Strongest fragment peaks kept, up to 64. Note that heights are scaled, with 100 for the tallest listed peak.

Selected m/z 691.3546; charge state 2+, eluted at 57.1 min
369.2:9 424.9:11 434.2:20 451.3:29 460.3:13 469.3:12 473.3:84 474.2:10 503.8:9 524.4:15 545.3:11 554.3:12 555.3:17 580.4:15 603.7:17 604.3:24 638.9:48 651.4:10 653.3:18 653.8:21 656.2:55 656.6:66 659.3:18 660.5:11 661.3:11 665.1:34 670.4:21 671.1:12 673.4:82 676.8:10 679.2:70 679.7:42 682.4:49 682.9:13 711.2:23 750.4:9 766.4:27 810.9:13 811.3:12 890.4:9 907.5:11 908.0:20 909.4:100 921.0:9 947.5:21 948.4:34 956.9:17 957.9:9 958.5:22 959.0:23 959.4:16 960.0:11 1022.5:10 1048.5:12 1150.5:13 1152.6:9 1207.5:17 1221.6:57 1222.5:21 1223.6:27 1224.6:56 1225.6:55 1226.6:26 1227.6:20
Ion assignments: 473.3 y4, 948.4 y8, 434.2 b1 +[+304.2071]-E, 909.4 b5, 1022.5 b6 +L, 1150.5 b7 +Q, 1207.5 b8 +G, 679.2 a3, 682.4 parent-18^2, 474.2 y4 isotope
Interpretation: [+304.2071]-ESWSDLQGR, 95%
Formula: C53[13C]7H93N15[15N]2O20 | Precursor mass error: -0.9 ppm | Share of listed intensity explained: 25% | Cleavages seen: 5 of 8 | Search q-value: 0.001 | From protein: DUF5667 domain-containing protein (KY5_4535c, A0A291QDM1) | Position in protein: 248-256

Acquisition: The sample material stems from Streptomyces formicae. Digested with trypsin. Fragmentation: CID; instrument: Orbitrap Eclipse. Expect fragment mass errors of up to 0.5 m/z.